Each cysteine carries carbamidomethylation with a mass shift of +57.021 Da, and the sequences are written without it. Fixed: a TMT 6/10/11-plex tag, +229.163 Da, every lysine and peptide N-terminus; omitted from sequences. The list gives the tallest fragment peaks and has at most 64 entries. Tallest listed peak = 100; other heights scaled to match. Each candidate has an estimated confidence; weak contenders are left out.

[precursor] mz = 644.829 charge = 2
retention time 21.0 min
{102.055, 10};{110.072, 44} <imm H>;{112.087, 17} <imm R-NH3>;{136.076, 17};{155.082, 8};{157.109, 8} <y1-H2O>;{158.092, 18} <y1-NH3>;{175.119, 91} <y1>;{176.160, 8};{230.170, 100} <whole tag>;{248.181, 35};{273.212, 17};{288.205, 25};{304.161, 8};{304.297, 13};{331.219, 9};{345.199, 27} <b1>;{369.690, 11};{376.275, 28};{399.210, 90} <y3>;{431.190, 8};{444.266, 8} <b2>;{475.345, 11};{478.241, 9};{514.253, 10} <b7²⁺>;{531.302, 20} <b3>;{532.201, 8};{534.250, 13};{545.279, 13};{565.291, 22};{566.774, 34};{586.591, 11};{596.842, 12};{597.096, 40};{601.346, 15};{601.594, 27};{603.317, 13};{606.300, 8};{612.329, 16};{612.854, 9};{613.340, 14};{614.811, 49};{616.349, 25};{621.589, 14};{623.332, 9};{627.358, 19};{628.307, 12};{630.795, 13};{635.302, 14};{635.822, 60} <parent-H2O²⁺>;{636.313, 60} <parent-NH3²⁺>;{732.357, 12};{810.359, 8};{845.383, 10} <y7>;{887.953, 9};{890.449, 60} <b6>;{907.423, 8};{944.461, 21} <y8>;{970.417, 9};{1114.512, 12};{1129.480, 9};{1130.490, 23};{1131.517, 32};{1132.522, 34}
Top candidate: DVSPFDHSR
Conf.: probable, 95%
Modified residues: only the fixed ones
Formula: C53[13C]4H86N15[15N]O18
Share of listed intensity explained: 45%
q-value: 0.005
Protein match: Tyrosine-protein phosphatase non-receptor type 1 (Ptpn1, P20417)
Protein positions: 48-56
Observed mass: 1287.643 Da
Order not fixed by the main ion series: P4-D6

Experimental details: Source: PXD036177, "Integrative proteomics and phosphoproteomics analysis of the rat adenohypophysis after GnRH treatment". Organism: Rattus norvegicus. The sample: material: adenohypophysis; multiplexed conditions: negative control and GnRH (gonadorelin) treated. Proteolysis: trypsin. Which instrument and fragmentation? Q Exactive HF and HCD.